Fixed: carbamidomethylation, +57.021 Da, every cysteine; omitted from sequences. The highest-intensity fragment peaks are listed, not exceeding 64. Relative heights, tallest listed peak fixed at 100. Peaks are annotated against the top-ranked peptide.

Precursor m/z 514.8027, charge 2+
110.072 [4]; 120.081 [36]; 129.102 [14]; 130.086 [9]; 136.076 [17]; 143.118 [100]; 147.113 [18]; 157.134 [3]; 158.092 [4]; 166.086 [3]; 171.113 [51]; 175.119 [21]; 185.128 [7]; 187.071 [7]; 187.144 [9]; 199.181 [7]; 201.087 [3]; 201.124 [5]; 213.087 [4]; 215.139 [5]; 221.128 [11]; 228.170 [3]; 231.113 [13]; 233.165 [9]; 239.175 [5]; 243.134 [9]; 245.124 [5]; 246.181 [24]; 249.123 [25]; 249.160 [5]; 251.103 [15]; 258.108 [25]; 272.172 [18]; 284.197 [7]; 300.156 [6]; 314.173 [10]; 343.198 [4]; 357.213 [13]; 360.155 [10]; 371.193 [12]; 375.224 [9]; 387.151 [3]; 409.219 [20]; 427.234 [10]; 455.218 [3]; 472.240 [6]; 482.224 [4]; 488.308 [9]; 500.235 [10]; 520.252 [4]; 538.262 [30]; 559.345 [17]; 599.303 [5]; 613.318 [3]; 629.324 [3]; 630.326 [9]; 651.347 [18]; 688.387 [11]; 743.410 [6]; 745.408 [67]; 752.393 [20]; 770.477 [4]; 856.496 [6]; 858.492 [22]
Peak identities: 147.113 -> y1, 246.181 -> y2, 375.224 -> y3, 488.308 -> y4, 559.345 -> y5, 688.387 -> y6, 745.408 -> y7, 858.492 -> y8, 171.113 -> b2, 284.197 -> b3, 129.102 -> y1-H2O, 130.086 -> y1-NH3, 228.170 -> y2-H2O, 357.213 -> y3-H2O, 143.118 -> a2, 157.134 -> int(AL-CO), 185.128 -> int(AL), 187.071 -> int(GE), 201.087 -> int(EA), 215.139 -> int(LE-CO), 243.134 -> int(LE), 258.108 -> int(GEA), 300.156 -> int(LGE), 314.173 -> int(EAL), 371.193 -> int(LGEA)
Call: GLLGEALEVK, probability 0.99
PTMs: none
Share of listed intensity explained: 54%
Backbone bonds with an ion: 8 of 9
Source protein: Elongator complex protein 2 (LOC118266667, A0A9R0D0C2)
Location: 681-690
Taxon: Spodoptera frugiperda
Neutral mass: 1027.591 Da
Peptide ends: one end was not made by the enzyme

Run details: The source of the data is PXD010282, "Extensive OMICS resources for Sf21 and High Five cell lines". Species in the dataset: Spodoptera frugiperda and Trichoplusia ni. The protein sample was treated with trypsin for digestion. Where isotope peaks gave a fragment's charge, it was converted to its singly charged m/z.